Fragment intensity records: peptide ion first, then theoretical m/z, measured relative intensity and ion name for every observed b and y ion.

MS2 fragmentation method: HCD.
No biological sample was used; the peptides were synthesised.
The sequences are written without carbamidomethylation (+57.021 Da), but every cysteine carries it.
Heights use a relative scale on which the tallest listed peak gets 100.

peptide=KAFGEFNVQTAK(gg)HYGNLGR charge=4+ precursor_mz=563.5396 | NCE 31
peak 175.1190 5 "y(1)"
peak 200.1394 4 "b(2)"
peak 232.1404 4 "y(2)"
peak 340.6738 2 "b(6)++"
peak 345.2245 3 "y(3)"
peak 347.2078 6 "b(3)"
peak 397.6952 5 "b(7)++"
peak 404.2292 2 "b(4)"
peak 408.7092 7 "y(7)++"
peak 410.8828 3 "y(10)+++"
peak 447.2294 5 "b(8)++"
peak 459.2674 4 "y(4)"
peak 486.5918 2 "y(12)+++"
peak 516.2889 26 "y(5)"
peak 529.7781 18 "y(8)++"
peak 533.2719 35 "b(5)"
peak 565.2967 25 "y(9)++"
peak 598.2971 2 "b(15)+++"
peak 615.8206 100 "y(10)++"
peak 636.3113 2 "b(16)+++"
peak 679.3522 31 "y(6)"
peak 679.8499 42 "y(11)++"
peak 680.3402 65 "b(6)"
peak 684.6730 1 "y(17)+++"
peak 729.3840 27 "y(12)++"
peak 786.4055 10 "y(13)++"
peak 786.8995 8 "b(13)++"
peak 794.3832 56 "b(7)"
peak 816.4111 30 "y(7)"
peak 859.9397 3 "y(14)++"
peak 893.4516 13 "b(8)"
peak 924.4610 2 "y(15)++"
peak 952.9717 3 "y(16)++"
peak 953.9634 2 "b(16)++"
peak 1021.5101 1 "b(9)"
peak 1058.5490 3 "y(8)"
peak 1129.5861 3 "y(9)"
peak 1230.6338 2 "y(10)"

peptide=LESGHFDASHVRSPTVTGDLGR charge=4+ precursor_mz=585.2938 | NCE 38
peak 175.1190 20 "y(1)"
peak 232.1404 11 "y(2)"
peak 243.1339 22 "b(2)"
peak 309.6639 4 "y(6)++"
peak 345.2245 100 "y(3)"
peak 387.1874 3 "b(4)"
peak 429.1931 4 "b(8)++"
peak 446.2180 1 "b(12)+++"
peak 460.2514 13 "y(4)"
peak 517.2729 48 "y(5)"
peak 518.2778 12 "y(15)+++"
peak 524.2463 5 "b(5)"
peak 541.2385 1 "b(10)++"
peak 579.8149 7 "y(11)++"
peak 618.3206 58 "y(6)"
peak 629.3491 17 "y(12)++"
peak 651.3293 17 "y(18)+++"
peak 668.8233 6 "b(12)++"
peak 670.3364 6 "y(19)+++"
peak 671.3148 4 "b(6)"
peak 697.8786 9 "y(13)++"
peak 699.3471 12 "y(20)+++"
peak 712.3393 5 "b(13)++"
peak 717.3890 12 "y(7)"
peak 741.3946 13 "y(14)++"
peak 742.3613 8 "y(21)+++"
peak 776.9131 36 "y(15)++"
peak 786.3417 5 "b(7)"
peak 811.3895 9 "b(15)++"
peak 818.4366 6 "y(8)"
peak 834.4266 36 "y(16)++"
peak 857.3788 3 "b(8)"
peak 907.9608 48 "y(17)++"
peak 915.4894 10 "y(9)"
peak 944.4108 3 "b(9)"
peak 976.4903 2 "y(18)++"
peak 1002.5214 9 "y(10)"

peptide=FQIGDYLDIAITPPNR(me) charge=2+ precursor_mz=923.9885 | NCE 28
peak 276.1343 67 "b(2)"
peak 389.2183 11 "b(3)"
peak 446.2398 2 "b(4)"
peak 497.2831 100 "y(4)"
peak 561.2667 3 "b(5)"
peak 598.3307 59 "y(5)"
peak 711.4148 29 "y(6)"
peak 724.3301 11 "b(6)"
peak 782.4519 57 "y(7)"
peak 837.4141 7 "b(7)"
peak 895.5359 26 "y(8)"
peak 952.4411 10 "b(8)"
peak 1010.5629 49 "y(9)"
peak 1065.5251 3 "b(9)"
peak 1123.6470 32 "y(10)"
peak 1136.5623 11 "b(10)"
peak 1286.7103 22 "y(11)"
peak 1401.7373 16 "y(12)"
peak 1458.7587 47 "y(13)"
peak 1571.8428 29 "y(14)"

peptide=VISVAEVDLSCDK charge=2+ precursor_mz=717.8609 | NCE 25
peak 147.1128 1 "y(1)"
peak 213.1598 37 "b(2)"
peak 262.1397 2 "y(2)"
peak 300.1918 17 "b(3)"
peak 399.2602 4 "b(4)"
peak 422.1704 6 "y(3)"
peak 470.2973 5 "b(5)"
peak 509.2024 13 "y(4)"
peak 518.7344 3 "y(9)++"
peak 568.2686 2 "y(10)++"
peak 599.3399 5 "b(6)"
peak 611.7846 5 "y(11)++"
peak 622.2865 9 "y(5)"
peak 668.3267 4 "y(12)++"
peak 698.4083 2 "b(7)"
peak 737.3134 24 "y(6)"
peak 813.4352 2 "b(8)"
peak 836.3818 23 "y(7)"
peak 965.4244 35 "y(8)"
peak 1036.4615 67 "y(9)"
peak 1135.5299 15 "y(10)"
peak 1222.5620 100 "y(11)"
peak 1335.6461 2 "y(12)"

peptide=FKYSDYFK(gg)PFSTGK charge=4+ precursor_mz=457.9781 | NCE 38
peak 147.1128 41 "y(1)"
peak 204.1343 65 "y(2)"
peak 276.1707 33 "b(2)"
peak 305.1819 53 "y(3)"
peak 318.6712 16 "y(6)++"
peak 321.1501 5 "b(5)++"
peak 392.2140 86 "y(4)"
peak 439.2340 22 "b(3)"
peak 439.7402 7 "y(7)++"
peak 476.2160 4 "b(7)++"
peak 526.2660 10 "b(4)"
peak 539.2824 41 "y(5)"
peak 636.3351 100 "y(6)"
peak 641.2930 30 "b(5)"
peak 804.3563 19 "b(6)"
peak 878.4730 4 "y(7)"
peak 951.4247 6 "b(7)"

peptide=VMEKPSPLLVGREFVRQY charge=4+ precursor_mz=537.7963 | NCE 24
peak 104.0514 1 "immonium M"
peak 182.0812 27 "y(1)"
peak 231.1162 26 "b(2)"
peak 336.6729 3 "b(6)++"
peak 360.1588 3 "b(3)"
peak 385.1993 48 "b(7)++"
peak 422.9033 11 "y(10)+++"
peak 441.7413 21 "b(8)++"
peak 488.2537 2 "b(4)"
peak 492.9489 24 "y(12)+++"
peak 498.2834 11 "b(9)++"
peak 527.7751 43 "y(8)++"
peak 547.8176 2 "b(10)++"
peak 554.3105 6 "y(14)+++"
peak 577.3093 84 "y(9)++"
peak 585.3065 2 "b(5)"
peak 597.0089 11 "y(15)+++"
peak 633.8513 98 "y(10)++"
peak 640.0230 66 "y(16)+++"
peak 672.3385 10 "b(6)"
peak 683.7032 100 "y(17)+++"
peak 690.3933 17 "y(11)++"
peak 738.9197 8 "y(12)++"
peak 782.4357 2 "y(13)++"
peak 830.9621 37 "y(14)++"
peak 882.4753 12 "b(8)"
peak 995.5594 2 "b(9)"

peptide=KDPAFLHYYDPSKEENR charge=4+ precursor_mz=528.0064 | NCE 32
peak 175.1190 7 "y(1)"
peak 244.1292 12 "b(2)"
peak 289.1619 8 "y(2)"
peak 338.1747 7 "y(5)++"
peak 341.1819 1 "b(3)"
peak 381.6907 7 "y(6)++"
peak 405.2189 5 "b(7)++"
peak 412.2191 3 "b(4)"
peak 418.2045 8 "y(3)"
peak 430.2170 100 "y(7)++"
peak 479.8846 4 "y(11)+++"
peak 486.7505 3 "b(8)++"
peak 487.7305 2 "y(8)++"
peak 547.2471 21 "y(4)"
peak 559.2875 5 "b(5)"
peak 568.2822 3 "b(9)++"
peak 569.2622 7 "y(9)++"
peak 622.6321 22 "y(15)+++"
peak 625.7957 21 "b(10)++"
peak 650.7938 12 "y(10)++"
peak 660.9744 5 "y(16)+++"
peak 672.3715 8 "b(6)"
peak 674.3220 1 "b(11)++"
peak 675.3420 12 "y(5)"
peak 717.8381 2 "b(12)++"
peak 719.3233 11 "y(11)++"
peak 762.3741 12 "y(6)"
peak 775.8654 4 "y(12)++"
peak 809.4304 6 "b(7)"
peak 849.3995 7 "y(13)++"
peak 859.4268 12 "y(7)"
peak 884.9181 4 "y(14)++"
peak 974.4537 3 "y(8)"
peak 1137.5171 2 "y(9)"

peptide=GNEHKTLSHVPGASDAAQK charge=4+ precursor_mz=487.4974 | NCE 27
peak 147.1128 8 "y(1)"
peak 275.1714 6 "y(2)"
peak 301.1143 2 "b(3)"
peak 310.1559 5 "y(6)++"
peak 335.5018 2 "b(9)+++"
peak 346.2085 15 "y(3)"
peak 368.5246 2 "b(10)+++"
peak 417.2456 29 "y(4)"
peak 419.8827 8 "b(12)+++"
peak 422.7116 100 "y(9)++"
peak 434.2196 6 "b(8)++"
peak 438.1732 4 "b(4)"
peak 443.5617 3 "b(13)+++"
peak 461.2405 2 "y(14)+++"
peak 472.2458 3 "y(10)++"
peak 502.7491 67 "b(9)++"
peak 510.9147 6 "b(15)+++"
peak 532.2725 24 "y(5)"
peak 552.2833 74 "b(10)++"
peak 566.2681 5 "b(5)"
peak 600.8096 2 "b(11)++"
peak 619.3046 26 "y(6)"
peak 629.3204 27 "b(12)++"
peak 664.8389 25 "b(13)++"
peak 690.3417 7 "y(7)"
peak 691.3572 2 "y(14)++"
peak 747.3632 21 "y(8)"
peak 765.8684 12 "b(15)++"
peak 801.3870 6 "b(16)++"
peak 844.4159 31 "y(9)"
peak 1004.4908 3 "b(9)"
peak 1103.5592 8 "b(10)"
peak 1646.8608 2 "y(16)"